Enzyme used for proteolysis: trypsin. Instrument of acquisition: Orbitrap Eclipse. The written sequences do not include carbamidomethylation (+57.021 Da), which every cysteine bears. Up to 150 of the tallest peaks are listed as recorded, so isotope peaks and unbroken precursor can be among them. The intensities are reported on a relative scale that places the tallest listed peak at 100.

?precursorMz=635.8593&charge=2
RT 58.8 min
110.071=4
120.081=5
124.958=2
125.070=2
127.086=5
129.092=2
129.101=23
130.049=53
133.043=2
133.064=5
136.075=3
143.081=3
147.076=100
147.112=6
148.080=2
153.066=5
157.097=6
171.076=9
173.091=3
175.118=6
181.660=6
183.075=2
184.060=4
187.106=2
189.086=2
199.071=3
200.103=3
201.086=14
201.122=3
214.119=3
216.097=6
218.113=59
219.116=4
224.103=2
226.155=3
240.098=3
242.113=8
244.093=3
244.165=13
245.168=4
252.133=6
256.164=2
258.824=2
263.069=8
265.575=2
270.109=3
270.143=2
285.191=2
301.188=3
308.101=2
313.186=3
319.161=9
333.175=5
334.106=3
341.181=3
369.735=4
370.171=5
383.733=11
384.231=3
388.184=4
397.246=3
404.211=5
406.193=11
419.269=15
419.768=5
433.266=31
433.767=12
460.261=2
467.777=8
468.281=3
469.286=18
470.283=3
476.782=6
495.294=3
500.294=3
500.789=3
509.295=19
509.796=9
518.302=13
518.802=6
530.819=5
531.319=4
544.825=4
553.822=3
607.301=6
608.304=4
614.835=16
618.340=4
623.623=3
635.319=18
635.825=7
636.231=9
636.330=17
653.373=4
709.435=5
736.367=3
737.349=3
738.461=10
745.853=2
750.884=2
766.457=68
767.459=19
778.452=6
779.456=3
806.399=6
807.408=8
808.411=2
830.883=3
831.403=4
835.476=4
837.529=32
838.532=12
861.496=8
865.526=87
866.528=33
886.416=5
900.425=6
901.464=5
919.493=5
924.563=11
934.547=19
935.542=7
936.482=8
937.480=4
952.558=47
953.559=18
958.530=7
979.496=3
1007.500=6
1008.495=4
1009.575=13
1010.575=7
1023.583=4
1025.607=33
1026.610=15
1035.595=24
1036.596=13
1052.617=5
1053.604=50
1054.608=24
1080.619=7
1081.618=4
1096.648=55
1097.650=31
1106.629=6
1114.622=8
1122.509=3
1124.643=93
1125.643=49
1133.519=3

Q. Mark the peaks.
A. 147.076 is y(1) | 1124.643 is b(12) | 865.526 is b(9) | 766.457 is b(8) | 218.113 is y(2) | 1096.648 is a(12) | 130.049 is y(1)-17 | 1053.604 is b(11) | 1125.643 is b(12)+i | 952.558 is b(10) | 1025.607 is a(11) | 866.528 is b(9)+i | 837.529 is a(9) | 433.266 is b(9)^2 | 1097.650 is a(12)+i | 1054.608 is b(11)+i | 1035.595 is b(11)-18 | 129.101 is a(2) | 767.459 is b(8)+i | 934.547 is b(10)-18 | 469.286 is b(5) | 953.559 is b(10)+i | 1026.610 is a(11)+i | 201.086 is y(2)-17 | 1036.596 is b(11)-18+i | 518.302 is b(11)-18^2 | 433.767 is b(9)^2+i | 838.532 is a(9)+i | 924.563 is a(10) | 406.193 is y(4) | 383.733 is b(8)^2 | 738.461 is a(8) | 319.161 is y(3) | 171.076 is int. ST-18 | 1114.622 is y(11) | 467.777 is b(10)-18^2 | 935.542 is b(10)-18+i | 958.530 is y(9) | 157.097 is b(2) | 476.782 is b(10)^2 | 1106.629 is b(12)-18 | 518.802 is b(11)-18^2+i | 219.116 is y(2)+i | 618.340 is y(6) | 653.373 is b(7) | 388.184 is y(4)-18 | 173.091 is int. TA | 384.231 is b(8)^2+i | 397.246 is int. PSLV | 313.186 is b(4) | 214.119 is b(3) | 200.103 is y(2)-18 | 553.822 is b(12)-18^2 | 468.281 is b(10)-18^2+i | 201.122 is int. SL | 189.086 is int. ST | 256.164 is int. VGV | 285.191 is a(4) | 187.106 is int. VS | 148.080 is y(1)+i

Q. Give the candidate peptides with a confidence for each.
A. GVGVRPSLVSTAQ (very high, 99%)

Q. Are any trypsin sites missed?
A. No.

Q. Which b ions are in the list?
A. b2, b3, b4, b5, b7, b8, b9, b10, b11 and b12.